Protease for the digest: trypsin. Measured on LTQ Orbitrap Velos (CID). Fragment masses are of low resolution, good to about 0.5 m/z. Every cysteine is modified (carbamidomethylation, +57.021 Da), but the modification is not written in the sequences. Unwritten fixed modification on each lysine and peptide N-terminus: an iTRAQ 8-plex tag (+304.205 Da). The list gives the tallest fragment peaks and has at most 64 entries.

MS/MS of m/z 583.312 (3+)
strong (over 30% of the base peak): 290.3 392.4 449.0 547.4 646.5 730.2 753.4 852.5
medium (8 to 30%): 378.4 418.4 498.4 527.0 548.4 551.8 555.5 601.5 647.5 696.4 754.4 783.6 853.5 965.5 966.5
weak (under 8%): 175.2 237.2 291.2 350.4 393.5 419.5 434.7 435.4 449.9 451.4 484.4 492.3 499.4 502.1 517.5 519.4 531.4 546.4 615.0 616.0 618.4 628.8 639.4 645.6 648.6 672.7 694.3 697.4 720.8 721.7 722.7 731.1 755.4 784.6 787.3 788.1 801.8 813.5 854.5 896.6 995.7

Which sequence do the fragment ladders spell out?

The precursor ion at m/z 583.312 carries charge 3+, so its neutral mass is 1746.914 Da.

The y-ion series, read from the C-terminus, with a start of 19.018 (water plus a proton):
y1 175.2: +156.2 = R
y2 290.3: +115.1 = D
y4 492.3: +202.0 = a gap consistent with A + M, or D + S, or T + T
y5 639.4: +147.1 = F
y6 696.4: +57.0 = G
y7 753.4: +57.0 = G
y8 852.5: +99.1 = V
y9 965.5: +113.0 = L/I
From the end of the y ladder to the whole peptide (MH+): 782.4 = a gap, not read here

b series (read from the N-terminus; start 1.007, a proton):
b1 418.4: +417.4 = L/I with the terminal +304.21
b2 547.4: +129.0 = E
b3 646.5: +99.1 = V
b4 783.6: +137.1 = H
b5 896.6: +113.0 = L/I
b6 995.7: +99.1 = V

Together the steps give LEVHLVGGF[202.0 Da]DR, with each open stretch written as its mass. L = Leu or Ile.

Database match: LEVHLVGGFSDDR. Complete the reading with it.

The gap of 202.0 is SD, calculated 202.059.
The peptide's calculated mass is 1746.921 Da.

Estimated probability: 0.99
Fragment annotation: 175.2 = y1+, 290.3 = y2+, 392.4 = b4++, 418.4 = b1+, 419.5 = b1+ M+1, 449.0 = b5++, 492.3 = y4+, 498.4 = b6++, 519.4 = a2+, 527.0 = b7++, 547.4 = b2+, 548.4 = b2+ M+1, 551.8 = y10++, 555.5 = b8++, 601.5 = y11++, 618.4 = a3+, 639.4 = y5+, 646.5 = b3+, 647.5 = b3+ M+1, 696.4 = y6+, 697.4 = y6+ M+1, 730.2 = b11++, 753.4 = y7+, 754.4 = y7+ M+1, 783.6 = b4+, 784.6 = b4+ M+1, 852.5 = y8+, 853.5 = y8+ M+1, 896.6 = b5+, 965.5 = y9+, 966.5 = y9+ M+1, 995.7 = b6+